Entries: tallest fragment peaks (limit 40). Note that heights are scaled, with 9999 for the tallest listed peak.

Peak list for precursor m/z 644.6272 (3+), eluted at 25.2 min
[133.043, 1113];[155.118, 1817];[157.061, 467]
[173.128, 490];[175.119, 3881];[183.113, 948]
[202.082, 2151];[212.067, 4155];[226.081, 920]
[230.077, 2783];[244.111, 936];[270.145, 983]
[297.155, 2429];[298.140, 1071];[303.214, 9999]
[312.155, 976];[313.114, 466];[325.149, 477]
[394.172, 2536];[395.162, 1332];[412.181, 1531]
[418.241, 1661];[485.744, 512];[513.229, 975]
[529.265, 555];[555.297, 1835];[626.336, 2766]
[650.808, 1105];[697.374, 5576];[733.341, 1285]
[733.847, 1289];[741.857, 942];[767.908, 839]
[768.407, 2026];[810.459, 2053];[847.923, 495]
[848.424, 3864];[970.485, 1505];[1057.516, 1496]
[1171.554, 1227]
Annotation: y2 at 303.214; y6 at 697.374; y1 at 175.119; y5 at 626.336; internal-NS at 202.082; y7 at 810.459; y4 at 555.297; y3 at 418.241; y8 at 970.485; y9 at 1057.516; y10 at 1171.554; imm. C(cam) at 133.043; y11(2+) at 650.808; y9(2+) at 529.265; y8(2+) at 485.744
Best match: [+43.0058]-N[+0.9840]SLC[+57.0215]IENSC[+57.0215]IAAHDKR [98%]
Formula: C76H126N26O29S2 | Theoretical neutral mass: 1930.8625 Da | Bonds covered: 11 of 15 | Source protein: Transforming growth factor-beta-induced protein ig-h3 (TGFBI, Q15582) | Position in protein: 470-485 | Organism: Homo sapiens | Measured neutral mass: 1930.860 Da | Residues whose order the peaks leave open: N1-I5

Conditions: Organism of origin: Homo sapiens. The proteins had been digested by trypsin. Spectra were acquired by HCD fragmentation.